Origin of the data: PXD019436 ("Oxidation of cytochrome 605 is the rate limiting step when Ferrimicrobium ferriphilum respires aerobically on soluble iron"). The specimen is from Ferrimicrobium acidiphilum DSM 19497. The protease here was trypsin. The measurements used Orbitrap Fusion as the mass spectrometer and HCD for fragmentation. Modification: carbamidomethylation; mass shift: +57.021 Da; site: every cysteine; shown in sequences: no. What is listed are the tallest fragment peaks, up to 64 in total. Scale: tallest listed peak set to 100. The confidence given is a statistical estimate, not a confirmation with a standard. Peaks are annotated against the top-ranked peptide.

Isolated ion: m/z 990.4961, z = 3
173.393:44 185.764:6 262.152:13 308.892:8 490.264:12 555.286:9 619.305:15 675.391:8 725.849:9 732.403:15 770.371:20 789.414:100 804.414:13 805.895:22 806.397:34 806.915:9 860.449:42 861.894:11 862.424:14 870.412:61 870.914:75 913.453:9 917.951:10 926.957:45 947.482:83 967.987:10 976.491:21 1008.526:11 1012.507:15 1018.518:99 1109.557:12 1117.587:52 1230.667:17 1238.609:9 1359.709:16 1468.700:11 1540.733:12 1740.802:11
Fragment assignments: y(2) = 262.152, y(4) = 490.264, b(10)++ = 555.286, y(5) = 619.305, b(6) = 675.391, b(13)-H2O++ = 725.849, b(14)++ = 770.371, y(7) = 789.414, b(15)++ = 805.895, b(15)++ M+1 = 806.397, y(16)-H2O++ = 806.915, y(8) = 860.449, b(16)-NH3++ = 861.894, b(16)++ = 870.412, b(16)++ M+1 = 870.914, b(17)-H2O++ = 917.951, b(17)++ = 926.957, y(9) = 947.482, b(18)-NH3++ = 967.987, b(18)++ = 976.491, b(9) = 1008.526, y(10) = 1018.518, b(10) = 1109.557, y(11) = 1117.587, y(12) = 1230.667, b(11) = 1238.609, y(13) = 1359.709, b(13) = 1468.700
Proposed sequence: VHIDPLEGFTETEAAQ(+0.98)LVASAGIEEVSR, 0.99
Molecular formula: C129H205N33O47
Theoretical neutral mass: 2968.4666 Da
Mass error: -0.0 ppm
Share of listed intensity explained: 85%
Source protein: Succinate--CoA ligase [ADP-forming] subunit beta (sucC, A0A0D8FTE7)
Location: 139-166
Protein's organism: Ferrimicrobium acidiphilum
Observed mass: 2968.466 Da